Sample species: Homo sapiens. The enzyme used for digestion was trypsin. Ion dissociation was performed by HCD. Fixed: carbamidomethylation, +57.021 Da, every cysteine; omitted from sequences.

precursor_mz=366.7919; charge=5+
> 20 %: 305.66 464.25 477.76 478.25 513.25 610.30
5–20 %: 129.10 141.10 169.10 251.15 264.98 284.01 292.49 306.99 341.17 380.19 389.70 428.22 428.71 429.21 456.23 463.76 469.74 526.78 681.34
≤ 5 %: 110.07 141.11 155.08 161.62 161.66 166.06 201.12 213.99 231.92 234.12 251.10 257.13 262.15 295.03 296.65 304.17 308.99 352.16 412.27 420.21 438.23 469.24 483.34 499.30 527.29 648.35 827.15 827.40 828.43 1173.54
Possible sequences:
1) KGAGN(deam)SSRPVPPAPGGHSR | 99%
Mods: deamidation on N5; Monoisotopic mass: 1828.9292 Da; Mass error: -3.3 ppm; Explained intensity: 66%; Backbone bonds with an ion: 10 of 18; Protein match: Transmembrane protein 108 (TMEM108, Q6UXF1); Location: 174-192; Taxon: Homo sapiens; Measured neutral mass: 1828.923 Da; Stretches of unproven order: K1-N5, S6-R8, G16-H17, S18-R19
Identified fragments: 110.07 is Imm-H | 155.08 is PG internal | 169.10 is b2-NH3 | 257.13 is y5++ | 262.15 is y2 | 292.49 is y9+++ | 296.65 is y6-H2O++ | 305.66 is y6++ | 341.17 is y7++ | 380.19 is b8++ | 389.70 is y8++ | 428.22 is SSRP internal | 428.71 is b9++ | 429.21 is b5 | 438.23 is y9++ | 456.23 is y4 | 469.24 is b10-H2O++ | 469.74 is b10-NH3++ | 478.25 is b10++ | 513.25 is y5 | 526.78 is b11++ | 610.30 is y6 | 681.34 is y7